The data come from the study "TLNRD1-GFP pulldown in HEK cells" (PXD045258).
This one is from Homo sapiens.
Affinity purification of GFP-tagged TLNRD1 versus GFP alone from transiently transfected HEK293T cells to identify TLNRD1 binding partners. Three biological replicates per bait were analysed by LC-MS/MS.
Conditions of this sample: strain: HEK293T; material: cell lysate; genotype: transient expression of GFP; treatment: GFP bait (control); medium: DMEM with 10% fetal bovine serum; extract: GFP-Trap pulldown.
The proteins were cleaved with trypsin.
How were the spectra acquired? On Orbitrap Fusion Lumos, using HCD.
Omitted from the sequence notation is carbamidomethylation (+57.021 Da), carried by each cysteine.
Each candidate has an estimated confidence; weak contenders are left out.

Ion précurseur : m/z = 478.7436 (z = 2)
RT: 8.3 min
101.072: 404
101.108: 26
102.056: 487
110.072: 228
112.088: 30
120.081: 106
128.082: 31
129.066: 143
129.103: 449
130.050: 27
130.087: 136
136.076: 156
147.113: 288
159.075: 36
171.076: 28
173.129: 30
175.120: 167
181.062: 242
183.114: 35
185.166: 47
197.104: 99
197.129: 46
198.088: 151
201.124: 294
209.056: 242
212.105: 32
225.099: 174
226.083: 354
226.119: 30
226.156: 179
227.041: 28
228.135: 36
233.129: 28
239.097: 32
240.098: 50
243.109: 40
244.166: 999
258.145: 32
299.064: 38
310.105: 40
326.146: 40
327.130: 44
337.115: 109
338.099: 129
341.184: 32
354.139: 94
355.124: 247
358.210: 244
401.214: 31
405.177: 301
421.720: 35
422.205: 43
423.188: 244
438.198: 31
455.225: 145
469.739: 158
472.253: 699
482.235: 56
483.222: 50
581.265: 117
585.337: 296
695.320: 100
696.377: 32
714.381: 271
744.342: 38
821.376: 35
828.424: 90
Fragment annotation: 101.07: a1+, 101.11: immonium K, 102.06: immonium E, 129.10: y1-H2O+, 130.09: y1-NH3+, 147.11: y1+, 212.11: internal-NP, 225.10: b2-H2O+, 226.08: b2-NH3+, 226.16: y2-H2O+, 228.14: internal-IN, 243.11: b2+, 244.17: y2+, 326.15: internal-NNP, 341.18: y3-NH3+, 354.14: b3-H2O+, 355.12: b3-NH3+, 358.21: y3+, 455.23: y4-NH3+, 469.74: p-H2O++, 472.25: y4+, 581.27: b5-H2O+, 585.34: y5+, 695.32: b6-H2O+, 714.38: y6+, 828.42: y7+
Rank 1: QNEINNPK, very high, 99%
Modified residues: none
Molecular formula: C39H65N13O15
Matched intensity: 63%
Bonds covered: 7 of 7
Taxon: Homo sapiens